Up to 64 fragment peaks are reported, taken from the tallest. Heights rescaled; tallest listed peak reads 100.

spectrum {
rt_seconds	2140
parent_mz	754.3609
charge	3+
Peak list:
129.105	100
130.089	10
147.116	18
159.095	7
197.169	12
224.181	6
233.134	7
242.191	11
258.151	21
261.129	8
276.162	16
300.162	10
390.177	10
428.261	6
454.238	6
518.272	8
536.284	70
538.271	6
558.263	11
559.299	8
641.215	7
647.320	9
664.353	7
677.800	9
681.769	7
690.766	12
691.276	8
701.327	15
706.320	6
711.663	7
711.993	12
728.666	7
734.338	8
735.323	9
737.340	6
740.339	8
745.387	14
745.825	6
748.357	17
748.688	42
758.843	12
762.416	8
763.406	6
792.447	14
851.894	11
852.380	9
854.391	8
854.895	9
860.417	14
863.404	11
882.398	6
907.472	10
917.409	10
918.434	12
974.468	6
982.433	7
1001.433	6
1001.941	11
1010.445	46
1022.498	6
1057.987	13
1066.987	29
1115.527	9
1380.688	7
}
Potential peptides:
1. KLGEMWNN(deam)TAADDKQPGEKK | 35%
2. KLGEMWN(deam)NTAADDKQPGEKK | 35%
3. KLGEMWNNTAADDKQ(deam)PGEKK | 15%
The site of the modification is ambiguous.
Protein: High mobility group protein B1-like 1 (HMGB1P1, B2RPK0); Precursor neutral mass: 2260.061 Da
Peak labels for the leading candidate: y(14) 2+ at 758.843; y(15) 2+ at 851.894; y(16) 2+ at 917.409; y(18) 2+ at 1010.445; y(19) 2+ at 1066.987; y(19) 3+ at 711.663; b(15) 2+ at 852.380; b(19) 2+ at 1057.987; y(18)-H2O 2+ at 1001.433; y(18)-NH3 2+ at 1001.941; parent-H2O 3+ at 748.357; parent-NH3 3+ at 748.688; y(19) 3+ iso1 at 711.993

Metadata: Source species: Homo sapiens. Proteolysis was carried out with trypsin. The peptide ions were fragmented by HCD.